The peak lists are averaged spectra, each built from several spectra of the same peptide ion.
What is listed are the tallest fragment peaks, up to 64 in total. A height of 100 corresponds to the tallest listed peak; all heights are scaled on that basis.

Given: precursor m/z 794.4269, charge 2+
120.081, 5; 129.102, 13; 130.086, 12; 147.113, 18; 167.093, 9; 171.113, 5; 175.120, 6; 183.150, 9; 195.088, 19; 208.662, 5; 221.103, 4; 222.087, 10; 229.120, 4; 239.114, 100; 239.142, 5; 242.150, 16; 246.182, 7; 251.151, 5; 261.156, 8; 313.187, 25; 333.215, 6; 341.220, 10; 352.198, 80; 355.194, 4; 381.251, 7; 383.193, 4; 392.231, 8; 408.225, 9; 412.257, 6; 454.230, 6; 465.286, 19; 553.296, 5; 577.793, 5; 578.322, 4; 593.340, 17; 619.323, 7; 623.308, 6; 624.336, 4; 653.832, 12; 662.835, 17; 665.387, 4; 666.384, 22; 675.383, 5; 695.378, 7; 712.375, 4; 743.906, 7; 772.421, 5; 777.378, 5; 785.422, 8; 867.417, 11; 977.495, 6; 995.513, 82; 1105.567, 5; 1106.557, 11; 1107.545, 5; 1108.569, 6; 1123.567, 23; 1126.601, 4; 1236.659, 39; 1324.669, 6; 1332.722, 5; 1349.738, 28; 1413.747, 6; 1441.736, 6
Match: THLLQPGGLNTTSVK with a sodium ion in place of a proton (+21.982 Da) (unlocalised) (0.90)
Protein match: Periplasmic trehalase (treA, P13482)
Protein's organism: Escherichia coli
Explained peaks: 171.113 -> int GL, 221.103 -> b2-H2O, 239.114 -> b2, 242.150 -> int LQ, 251.151 -> int HL, 352.198 -> b3, 355.194 -> y3, 465.286 -> b4, 593.340 -> b5, 675.383 -> y13++, 743.906 -> y14++, 785.422 -> p-H2O++, 977.495 -> y10-H2O, 995.513 -> y10, 1105.567 -> y11-H2O, 1106.557 -> y11-NH3, 1107.545 -> y11-NH3 M+1, 1123.567 -> y11, 1236.659 -> y12, 1332.722 -> y13-NH3, 1349.738 -> y13

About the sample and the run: Sample origin: Escherichia coli. Fragment ions were generated by HCD.